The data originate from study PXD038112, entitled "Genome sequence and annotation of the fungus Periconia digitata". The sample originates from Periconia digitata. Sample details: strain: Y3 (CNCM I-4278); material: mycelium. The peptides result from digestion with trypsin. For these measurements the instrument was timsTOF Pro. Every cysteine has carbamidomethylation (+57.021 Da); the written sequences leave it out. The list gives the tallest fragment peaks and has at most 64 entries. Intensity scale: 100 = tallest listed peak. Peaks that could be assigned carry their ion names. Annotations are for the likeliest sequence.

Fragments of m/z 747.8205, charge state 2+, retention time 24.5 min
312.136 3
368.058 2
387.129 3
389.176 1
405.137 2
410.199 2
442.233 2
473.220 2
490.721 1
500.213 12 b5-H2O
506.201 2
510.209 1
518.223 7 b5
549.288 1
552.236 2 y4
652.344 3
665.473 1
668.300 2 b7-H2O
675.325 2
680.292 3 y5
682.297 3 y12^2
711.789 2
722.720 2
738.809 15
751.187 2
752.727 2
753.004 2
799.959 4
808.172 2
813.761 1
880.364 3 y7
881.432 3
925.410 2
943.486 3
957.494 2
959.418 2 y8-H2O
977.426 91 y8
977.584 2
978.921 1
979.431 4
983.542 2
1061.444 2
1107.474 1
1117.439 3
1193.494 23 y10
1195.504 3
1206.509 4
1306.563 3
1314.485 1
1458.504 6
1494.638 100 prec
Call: MGISEPAEQFDDR (confidence 99%)
Modified residues: none; Formula: C62H95N17O24S; Theoretical neutral mass: 1493.6457 Da; Error: -12.8 ppm; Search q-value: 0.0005; Protein's organism: Periconia digitata; Neutral mass: 1493.626 Da; Residues whose order the peaks leave open: G2-I3, S4-E5, A7-E8, F10-R13